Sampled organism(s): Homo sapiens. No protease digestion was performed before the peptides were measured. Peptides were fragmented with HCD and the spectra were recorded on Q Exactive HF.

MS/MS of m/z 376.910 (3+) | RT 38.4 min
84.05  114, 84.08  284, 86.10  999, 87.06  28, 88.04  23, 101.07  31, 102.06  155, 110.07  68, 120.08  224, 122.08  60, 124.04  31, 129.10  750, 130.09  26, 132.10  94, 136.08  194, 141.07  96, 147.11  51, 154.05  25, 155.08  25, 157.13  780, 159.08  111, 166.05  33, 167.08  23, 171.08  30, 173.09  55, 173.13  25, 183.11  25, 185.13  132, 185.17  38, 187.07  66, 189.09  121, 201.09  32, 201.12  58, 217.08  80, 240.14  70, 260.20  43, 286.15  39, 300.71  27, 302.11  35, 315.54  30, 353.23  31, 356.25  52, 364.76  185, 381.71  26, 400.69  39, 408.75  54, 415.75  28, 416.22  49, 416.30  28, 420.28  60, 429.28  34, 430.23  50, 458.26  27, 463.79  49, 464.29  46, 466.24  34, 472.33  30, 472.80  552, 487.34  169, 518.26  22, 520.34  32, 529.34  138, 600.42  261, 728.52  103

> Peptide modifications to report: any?
No, none to report.

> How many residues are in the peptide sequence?
The peptide is 10 residues long.

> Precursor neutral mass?
1127.708 Da, found by subtracting 1.00728 from the m/z and multiplying the difference by 3.

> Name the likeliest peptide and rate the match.
ALSEKLARLK
Match confidence: near certain

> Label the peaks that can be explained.
m/z 84.05: Imm-E-H2O
m/z 84.08: Imm-K-NH3
m/z 86.10: Imm-L/I
m/z 102.06: Imm-E
m/z 129.10: y1-H2O
m/z 130.09: y1-NH3
m/z 147.11: y1
m/z 157.13: a2
m/z 173.13: internal LS-CO
m/z 183.11: internal LS-H2O
m/z 185.13: b2
m/z 189.09: internal SE-CO
m/z 201.12: internal LS
m/z 217.08: internal SE
m/z 260.20: y2
m/z 300.71: y5^2
m/z 315.54: y8^3
m/z 353.23: y9^3
m/z 356.25: y6-NH3^2
m/z 364.76: y6^2
m/z 416.30: y3
m/z 420.28: y7-H2O^2
m/z 429.28: y7^2
m/z 458.26: internal LSEK
m/z 463.79: y8-H2O^2
m/z 464.29: y8-NH3^2
m/z 472.80: y8^2
m/z 487.34: y4
m/z 520.34: y9-H2O^2
m/z 529.34: y9^2
m/z 600.42: y5
m/z 728.52: y6